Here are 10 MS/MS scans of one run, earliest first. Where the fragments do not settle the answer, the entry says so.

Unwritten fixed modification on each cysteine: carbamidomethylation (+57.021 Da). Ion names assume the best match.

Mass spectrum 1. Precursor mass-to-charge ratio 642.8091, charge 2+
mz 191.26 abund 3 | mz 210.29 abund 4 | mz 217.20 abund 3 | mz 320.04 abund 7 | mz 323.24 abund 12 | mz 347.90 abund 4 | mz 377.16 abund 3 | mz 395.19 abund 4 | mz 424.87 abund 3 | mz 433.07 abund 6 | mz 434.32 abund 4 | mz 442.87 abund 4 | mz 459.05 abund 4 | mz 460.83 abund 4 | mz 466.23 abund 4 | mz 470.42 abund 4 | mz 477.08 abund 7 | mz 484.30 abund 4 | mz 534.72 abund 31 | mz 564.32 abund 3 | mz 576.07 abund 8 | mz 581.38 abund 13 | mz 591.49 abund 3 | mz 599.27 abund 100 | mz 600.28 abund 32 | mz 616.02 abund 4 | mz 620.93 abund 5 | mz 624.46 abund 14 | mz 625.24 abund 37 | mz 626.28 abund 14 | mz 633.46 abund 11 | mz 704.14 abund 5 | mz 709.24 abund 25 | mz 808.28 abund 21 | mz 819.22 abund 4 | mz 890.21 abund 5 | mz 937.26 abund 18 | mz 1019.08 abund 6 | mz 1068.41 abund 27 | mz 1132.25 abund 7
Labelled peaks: 395.19 is y(3) | 466.23 is y(4) | 581.38 is y(5) | 709.24 is y(6) | 808.28 is y(7) | 937.26 is y(8) | 1068.41 is y(9) | 534.72 is y(9)^2 | 599.27 is y(10)^2 | 347.90 is b(3) | 477.08 is b(4) | 576.07 is b(5) | 704.14 is b(6) | 819.22 is b(7) | 890.21 is b(8) | 1132.25 is b(10) | 377.16 is y(3)-H2O | 459.05 is b(4)-H2O | 320.04 is a(3) | 633.46 is precursor-H2O^2
Candidate peptides:
1. SEMEVQDAELK[Label:13C(6)]: 0.99

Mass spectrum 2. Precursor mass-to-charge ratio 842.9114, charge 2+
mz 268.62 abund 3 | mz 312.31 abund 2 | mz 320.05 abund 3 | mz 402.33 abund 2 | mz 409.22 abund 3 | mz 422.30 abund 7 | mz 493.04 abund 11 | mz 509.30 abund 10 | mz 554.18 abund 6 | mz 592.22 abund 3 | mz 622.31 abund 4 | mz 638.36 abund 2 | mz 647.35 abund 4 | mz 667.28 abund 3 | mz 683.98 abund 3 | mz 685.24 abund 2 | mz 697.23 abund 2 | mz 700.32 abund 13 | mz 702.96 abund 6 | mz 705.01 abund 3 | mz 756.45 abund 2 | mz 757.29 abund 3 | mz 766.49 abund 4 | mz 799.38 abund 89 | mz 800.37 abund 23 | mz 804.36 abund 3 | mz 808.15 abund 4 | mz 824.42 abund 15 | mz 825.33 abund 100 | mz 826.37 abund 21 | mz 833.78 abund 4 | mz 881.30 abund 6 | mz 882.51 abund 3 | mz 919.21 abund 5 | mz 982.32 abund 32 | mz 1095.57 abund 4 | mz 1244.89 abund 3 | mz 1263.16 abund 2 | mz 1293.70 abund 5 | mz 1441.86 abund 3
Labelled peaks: 422.30 is y(4) | 509.30 is y(5) | 622.31 is y(6) | 766.49 is y(8) | 881.30 is y(9) | 982.32 is y(10) | 1095.57 is y(11) | 1293.70 is y(13) | 647.35 is y(13)^2 | 705.01 is y(14)^2 | 804.36 is b(7) | 919.21 is b(8) | 685.24 is b(6)-H2O
Candidate peptides:
1. EFDPTITDGSLSGPSR[Label:13C(6)]: 0.99

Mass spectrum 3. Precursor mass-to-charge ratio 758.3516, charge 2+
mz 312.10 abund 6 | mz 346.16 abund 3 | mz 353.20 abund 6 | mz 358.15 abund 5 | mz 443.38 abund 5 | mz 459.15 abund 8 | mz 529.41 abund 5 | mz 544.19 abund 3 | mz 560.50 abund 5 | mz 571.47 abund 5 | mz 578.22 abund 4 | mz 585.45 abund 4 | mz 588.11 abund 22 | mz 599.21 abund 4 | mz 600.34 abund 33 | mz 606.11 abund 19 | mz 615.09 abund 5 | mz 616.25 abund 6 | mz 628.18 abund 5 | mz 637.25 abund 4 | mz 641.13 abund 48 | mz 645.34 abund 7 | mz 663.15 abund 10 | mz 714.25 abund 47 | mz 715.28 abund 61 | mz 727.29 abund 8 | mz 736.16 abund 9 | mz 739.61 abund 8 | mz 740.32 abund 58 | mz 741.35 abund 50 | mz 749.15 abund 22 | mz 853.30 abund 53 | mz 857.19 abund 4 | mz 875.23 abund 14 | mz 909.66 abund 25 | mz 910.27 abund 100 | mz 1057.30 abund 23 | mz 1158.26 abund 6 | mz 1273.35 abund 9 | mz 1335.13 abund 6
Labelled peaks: 312.10 is y(2) | 544.19 is y(4) | 641.13 is y(5) | 853.30 is y(7) | 910.27 is y(8) | 1057.30 is y(9) | 1158.26 is y(10) | 1273.35 is y(11) | 637.25 is y(11)^2 | 358.15 is b(3) | 459.15 is b(4) | 606.11 is b(5) | 663.15 is b(6) | 875.23 is b(8) | 628.18 is y(11)-H2O^2 | 588.11 is b(5)-H2O | 857.19 is b(8)-H2O | 578.22 is a(5) | 749.15 is precursor-H2O^2
Candidate peptides:
1. LEDTFGPDPTMMR[Label:13C(6)]: 0.99

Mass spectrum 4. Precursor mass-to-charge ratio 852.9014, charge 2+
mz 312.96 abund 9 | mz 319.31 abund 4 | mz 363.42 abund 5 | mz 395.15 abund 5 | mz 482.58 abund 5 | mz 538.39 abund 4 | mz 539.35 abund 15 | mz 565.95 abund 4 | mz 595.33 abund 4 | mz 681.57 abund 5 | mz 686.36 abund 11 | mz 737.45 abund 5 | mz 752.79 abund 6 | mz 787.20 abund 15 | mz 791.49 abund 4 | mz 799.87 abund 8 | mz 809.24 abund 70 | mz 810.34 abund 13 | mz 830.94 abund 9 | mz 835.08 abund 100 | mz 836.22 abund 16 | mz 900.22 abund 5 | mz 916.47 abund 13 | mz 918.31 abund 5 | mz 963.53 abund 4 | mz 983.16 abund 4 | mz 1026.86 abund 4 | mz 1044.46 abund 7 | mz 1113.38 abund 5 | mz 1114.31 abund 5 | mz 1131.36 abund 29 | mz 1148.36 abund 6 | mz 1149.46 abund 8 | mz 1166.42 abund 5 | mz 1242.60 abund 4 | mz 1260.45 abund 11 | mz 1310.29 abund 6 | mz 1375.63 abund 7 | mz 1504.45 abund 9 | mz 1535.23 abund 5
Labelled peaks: 395.15 is y(3) | 539.35 is y(5) | 686.36 is y(6) | 787.20 is y(7) | 916.47 is y(8) | 1044.46 is y(9) | 1131.36 is y(10) | 1260.45 is y(11) | 1375.63 is y(12) | 1504.45 is y(13) | 752.79 is y(13)^2 | 809.24 is y(14)^2 | 918.31 is b(8) | 1166.42 is b(10) | 1310.29 is b(12) | 1113.38 is y(10)-H2O | 1242.60 is y(11)-H2O | 900.22 is b(8)-H2O | 1148.36 is b(10)-H2O | 1149.46 is b(10)-NH3
Candidate peptides:
1. SLEDESQETFGSLEK[Label:13C(6)]: 0.99

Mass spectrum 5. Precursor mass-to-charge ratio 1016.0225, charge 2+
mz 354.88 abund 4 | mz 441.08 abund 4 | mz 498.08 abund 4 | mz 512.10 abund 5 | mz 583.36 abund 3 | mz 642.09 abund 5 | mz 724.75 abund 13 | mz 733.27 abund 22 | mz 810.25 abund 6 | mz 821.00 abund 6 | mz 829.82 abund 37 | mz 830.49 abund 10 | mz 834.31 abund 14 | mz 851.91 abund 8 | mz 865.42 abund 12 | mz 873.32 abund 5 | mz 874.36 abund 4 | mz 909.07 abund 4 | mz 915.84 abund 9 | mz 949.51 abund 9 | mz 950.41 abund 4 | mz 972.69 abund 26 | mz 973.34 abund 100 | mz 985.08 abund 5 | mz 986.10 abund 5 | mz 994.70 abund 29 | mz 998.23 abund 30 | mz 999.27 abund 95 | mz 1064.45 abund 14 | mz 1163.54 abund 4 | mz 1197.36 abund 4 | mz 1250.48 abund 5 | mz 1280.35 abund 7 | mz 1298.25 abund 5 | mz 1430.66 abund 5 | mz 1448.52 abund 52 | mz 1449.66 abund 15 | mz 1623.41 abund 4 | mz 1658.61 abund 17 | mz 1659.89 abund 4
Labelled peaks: 733.27 is y(6) | 834.31 is y(7) | 949.51 is y(8) | 1064.45 is y(9) | 1163.54 is y(10) | 1250.48 is y(11) | 1448.52 is y(13) | 724.75 is y(13)^2 | 1658.61 is y(15) | 829.82 is y(15)^2 | 865.42 is y(16)^2 | 915.84 is y(17)^2 | 583.36 is b(6) | 1197.36 is b(12) | 1298.25 is b(13) | 1623.41 is b(16) | 1430.66 is y(13)-H2O | 821.00 is y(15)-H2O^2 | 354.88 is b(4)-H2O | 1280.35 is b(13)-H2O | 950.41 is y(8) isotope | 1449.66 is y(13) isotope
Candidate peptides:
1. AETAPLPTSVDDTPEVLNR[Label:13C(6)]: 0.99

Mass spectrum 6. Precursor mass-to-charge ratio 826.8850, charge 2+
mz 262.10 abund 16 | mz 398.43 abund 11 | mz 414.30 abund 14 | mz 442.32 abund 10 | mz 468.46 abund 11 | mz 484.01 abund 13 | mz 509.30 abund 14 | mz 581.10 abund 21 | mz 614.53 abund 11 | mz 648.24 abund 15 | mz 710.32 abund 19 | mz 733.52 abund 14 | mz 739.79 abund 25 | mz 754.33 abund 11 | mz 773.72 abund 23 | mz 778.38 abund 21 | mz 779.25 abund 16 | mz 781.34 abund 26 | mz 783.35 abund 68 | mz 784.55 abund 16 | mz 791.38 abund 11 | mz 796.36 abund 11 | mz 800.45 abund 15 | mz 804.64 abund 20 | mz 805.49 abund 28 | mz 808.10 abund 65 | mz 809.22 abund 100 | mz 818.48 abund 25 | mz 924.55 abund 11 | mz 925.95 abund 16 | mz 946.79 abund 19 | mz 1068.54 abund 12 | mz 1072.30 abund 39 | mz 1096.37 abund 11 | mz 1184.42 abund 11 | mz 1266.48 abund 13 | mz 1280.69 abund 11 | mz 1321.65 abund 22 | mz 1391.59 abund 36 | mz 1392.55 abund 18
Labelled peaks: 710.32 is y(6) | 781.34 is y(7) | 1072.30 is y(10) | 1391.59 is y(13) | 262.10 is b(2) | 581.10 is b(5) | 1392.55 is y(13) isotope
Candidate peptides:
1. TCGFDFSGALEDISK[Label:13C(6)]: 0.75

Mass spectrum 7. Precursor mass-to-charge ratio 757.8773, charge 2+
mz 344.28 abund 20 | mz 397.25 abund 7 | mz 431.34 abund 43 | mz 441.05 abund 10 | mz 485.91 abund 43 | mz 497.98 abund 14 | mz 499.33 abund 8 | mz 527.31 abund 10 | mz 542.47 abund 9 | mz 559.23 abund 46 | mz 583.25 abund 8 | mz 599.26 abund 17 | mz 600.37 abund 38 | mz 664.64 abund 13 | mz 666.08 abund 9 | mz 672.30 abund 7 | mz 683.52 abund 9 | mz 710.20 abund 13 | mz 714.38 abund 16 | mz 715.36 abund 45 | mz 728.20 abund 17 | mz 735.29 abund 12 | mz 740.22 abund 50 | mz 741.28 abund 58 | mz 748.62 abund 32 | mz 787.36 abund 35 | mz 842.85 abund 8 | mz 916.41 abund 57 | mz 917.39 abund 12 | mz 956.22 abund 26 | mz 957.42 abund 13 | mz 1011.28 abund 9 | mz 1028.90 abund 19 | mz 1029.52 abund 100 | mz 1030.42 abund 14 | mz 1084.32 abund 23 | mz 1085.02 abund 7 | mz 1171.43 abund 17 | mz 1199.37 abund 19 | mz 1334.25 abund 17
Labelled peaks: 344.28 is y(2) | 431.34 is y(3) | 559.23 is y(4) | 672.30 is y(5) | 787.36 is y(6) | 916.41 is y(7) | 1029.52 is y(8) | 1199.37 is y(10) | 600.37 is y(10)^2 | 664.64 is y(11)^2 | 485.91 is b(5) | 599.26 is b(6) | 728.20 is b(7) | 956.22 is b(9) | 1084.32 is b(10) | 1171.43 is b(11) | 710.20 is b(7)-H2O | 748.62 is precursor-H2O^2 | 917.39 is y(7) isotope | 1030.42 is y(8) isotope
Candidate peptides:
1. DAEGILEDLQSYR[Label:13C(6)]: 0.99

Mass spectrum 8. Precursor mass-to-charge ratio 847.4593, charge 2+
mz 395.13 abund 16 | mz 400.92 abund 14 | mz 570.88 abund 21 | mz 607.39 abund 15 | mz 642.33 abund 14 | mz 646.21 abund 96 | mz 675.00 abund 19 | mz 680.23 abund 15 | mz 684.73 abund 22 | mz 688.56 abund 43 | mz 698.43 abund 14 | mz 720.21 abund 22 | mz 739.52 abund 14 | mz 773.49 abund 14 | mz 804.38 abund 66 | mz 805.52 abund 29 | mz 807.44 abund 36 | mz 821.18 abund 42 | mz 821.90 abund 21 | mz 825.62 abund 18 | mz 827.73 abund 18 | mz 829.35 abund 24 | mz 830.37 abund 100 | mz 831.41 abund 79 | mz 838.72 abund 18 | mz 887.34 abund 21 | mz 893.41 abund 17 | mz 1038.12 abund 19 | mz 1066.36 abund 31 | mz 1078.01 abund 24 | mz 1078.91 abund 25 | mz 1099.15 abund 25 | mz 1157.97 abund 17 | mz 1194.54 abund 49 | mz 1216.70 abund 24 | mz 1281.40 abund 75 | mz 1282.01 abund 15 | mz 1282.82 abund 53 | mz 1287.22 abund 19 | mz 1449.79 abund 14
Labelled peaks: 607.39 is y(5) | 720.21 is y(6) | 807.44 is y(7) | 1066.36 is y(10) | 1194.54 is y(11) | 1281.40 is y(12) | 887.34 is b(9) | 1287.22 is b(13) | 395.13 is b(4)-H2O
Candidate peptides:
1. EGLISQDGSSLEALLR[Label:13C(6)]: 0.99

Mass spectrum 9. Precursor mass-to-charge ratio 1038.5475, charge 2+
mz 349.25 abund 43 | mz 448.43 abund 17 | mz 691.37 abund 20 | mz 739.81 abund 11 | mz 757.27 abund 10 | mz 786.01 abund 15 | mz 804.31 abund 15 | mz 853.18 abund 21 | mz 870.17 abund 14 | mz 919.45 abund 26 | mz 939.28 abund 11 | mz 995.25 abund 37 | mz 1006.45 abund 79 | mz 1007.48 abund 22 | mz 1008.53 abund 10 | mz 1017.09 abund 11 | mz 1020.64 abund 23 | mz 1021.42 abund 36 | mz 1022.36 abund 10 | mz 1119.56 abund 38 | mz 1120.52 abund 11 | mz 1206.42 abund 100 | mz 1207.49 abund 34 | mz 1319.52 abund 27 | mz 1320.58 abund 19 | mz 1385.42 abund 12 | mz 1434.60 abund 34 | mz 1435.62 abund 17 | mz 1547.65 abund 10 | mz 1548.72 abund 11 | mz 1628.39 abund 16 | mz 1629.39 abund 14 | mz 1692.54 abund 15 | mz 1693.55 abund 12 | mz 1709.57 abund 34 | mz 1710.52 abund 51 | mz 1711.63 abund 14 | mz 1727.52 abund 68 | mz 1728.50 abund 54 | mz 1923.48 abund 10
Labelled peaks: 349.25 is y(3) | 448.43 is y(4) | 691.37 is y(6) | 804.31 is y(7) | 919.45 is y(8) | 1006.45 is y(9) | 1119.56 is y(10) | 1206.42 is y(11) | 1319.52 is y(12) | 1434.60 is y(13) | 1547.65 is y(14) | 757.27 is b(7) | 870.17 is b(8) | 1385.42 is b(13) | 1628.39 is b(15) | 1727.52 is b(16) | 853.18 is b(8)-NH3 | 939.28 is b(9)-H2O | 1709.57 is b(16)-H2O | 1007.48 is y(9) isotope | 1120.52 is y(10) isotope | 1207.49 is y(11) isotope | 1320.58 is y(12) isotope | 1435.62 is y(13) isotope | 1548.72 is y(14) isotope | 1629.39 is b(15) isotope | 1728.50 is b(16) isotope
Candidate peptides:
1. LDGNELDLSLSDLNEVPVK[Label:13C(6)]: 0.99

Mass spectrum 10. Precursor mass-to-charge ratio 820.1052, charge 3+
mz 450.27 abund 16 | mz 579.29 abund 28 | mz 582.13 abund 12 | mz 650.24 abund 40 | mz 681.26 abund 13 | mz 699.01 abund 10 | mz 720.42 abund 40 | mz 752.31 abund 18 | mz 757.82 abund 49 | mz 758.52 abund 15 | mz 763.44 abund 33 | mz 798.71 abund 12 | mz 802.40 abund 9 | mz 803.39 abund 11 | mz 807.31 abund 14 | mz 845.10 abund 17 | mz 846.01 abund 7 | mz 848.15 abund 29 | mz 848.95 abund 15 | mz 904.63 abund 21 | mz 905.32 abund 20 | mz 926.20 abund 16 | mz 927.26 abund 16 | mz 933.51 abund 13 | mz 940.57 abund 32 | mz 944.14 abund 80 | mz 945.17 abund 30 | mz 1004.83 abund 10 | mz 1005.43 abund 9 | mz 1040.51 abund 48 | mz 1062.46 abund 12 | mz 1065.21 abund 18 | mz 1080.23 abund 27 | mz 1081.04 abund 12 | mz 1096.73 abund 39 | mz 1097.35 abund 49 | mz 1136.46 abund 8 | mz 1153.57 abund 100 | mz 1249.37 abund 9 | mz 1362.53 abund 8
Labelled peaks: 450.27 is y(4) | 579.29 is y(5) | 650.24 is y(6) | 933.51 is y(9) | 1062.46 is y(10) | 681.26 is y(14)^2 | 757.82 is y(16)^2 | 807.31 is y(17)^2 | 845.10 is b(8) | 944.14 is b(9) | 699.01 is b(15)^2 | 905.32 is b(19)^2 | 940.57 is b(20)^2 | 1004.83 is b(21)^2 | 1040.51 is b(22)^2 | 1097.35 is b(23)^2 | 1153.57 is b(24)^2 | 926.20 is b(9)-H2O | 927.26 is b(9)-NH3 | 763.44 is y(7) or b(16)^2 | 848.15 is b(18)^2 or y(18)-H2O^2 | 1080.23 is b(11)-H2O or y(22)^2 | 846.01 is b(8) isotope | 945.17 is b(9) isotope
Candidate peptides:
1. NAIDDGCVVPGAGAVEVALAEALIK[Label:13C(6)]: 0.90

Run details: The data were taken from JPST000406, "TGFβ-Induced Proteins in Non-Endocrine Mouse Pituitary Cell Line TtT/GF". The sample was taken from Mus musculus. Experimental condition: strain: TtT/GF; material: cultured cells; silac mix: vehicle (light) and TGFβ (heavy); fraction: fraction 1. enzyme=trypsin. Analysis was carried out on LTQ Orbitrap. The fragment scans are low resolution (about ±0.5 m/z).